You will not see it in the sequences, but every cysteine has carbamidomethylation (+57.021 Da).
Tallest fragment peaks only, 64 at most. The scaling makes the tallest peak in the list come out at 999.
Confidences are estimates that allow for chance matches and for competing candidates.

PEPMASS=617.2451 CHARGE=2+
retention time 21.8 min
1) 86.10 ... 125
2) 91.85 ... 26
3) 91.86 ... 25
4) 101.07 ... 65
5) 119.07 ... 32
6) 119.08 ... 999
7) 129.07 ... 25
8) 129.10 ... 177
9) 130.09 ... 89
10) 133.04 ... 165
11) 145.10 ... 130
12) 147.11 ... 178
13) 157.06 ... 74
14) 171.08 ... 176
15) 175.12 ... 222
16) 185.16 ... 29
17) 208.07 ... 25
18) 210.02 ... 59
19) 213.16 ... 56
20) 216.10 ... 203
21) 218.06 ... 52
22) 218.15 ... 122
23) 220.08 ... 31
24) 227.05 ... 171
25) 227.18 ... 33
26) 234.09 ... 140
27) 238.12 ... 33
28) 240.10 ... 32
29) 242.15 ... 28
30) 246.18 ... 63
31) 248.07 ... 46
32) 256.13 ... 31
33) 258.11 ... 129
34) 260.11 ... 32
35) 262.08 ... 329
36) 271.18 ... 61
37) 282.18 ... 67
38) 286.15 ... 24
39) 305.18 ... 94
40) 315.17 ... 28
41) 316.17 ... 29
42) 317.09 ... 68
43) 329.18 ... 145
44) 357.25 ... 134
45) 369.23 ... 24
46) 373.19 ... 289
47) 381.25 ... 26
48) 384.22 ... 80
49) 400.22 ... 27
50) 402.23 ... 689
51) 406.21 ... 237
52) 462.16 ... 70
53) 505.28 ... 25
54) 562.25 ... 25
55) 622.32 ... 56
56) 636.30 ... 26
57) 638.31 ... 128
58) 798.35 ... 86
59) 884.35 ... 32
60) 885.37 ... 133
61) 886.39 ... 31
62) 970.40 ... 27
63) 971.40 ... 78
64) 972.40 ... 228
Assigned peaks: none made
Plausible peptides: none found
Precursor neutral mass: 1232.476 Da

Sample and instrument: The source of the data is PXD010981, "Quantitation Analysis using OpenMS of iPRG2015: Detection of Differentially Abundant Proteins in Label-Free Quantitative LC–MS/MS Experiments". Species: Saccharomyces cerevisiae. Yeast tryptic digest (200 ng) spiked with six protein digests; reduced, iodoacetamide-alkylated, trypsin digested; 110 min C18 nanoLC gradient on Easy-nLC 1000; Q Exactive DDA top-10 HCD, profile mode. Conditions of this sample: strain: S288c (ATCC 204508); material: tryptic digest of whole cells with spiked-in protein digests; spike-in mixture: sample 1. Digestion: trypsin. Tandem mass spectra were obtained on Q Exactive by means of HCD fragmentation.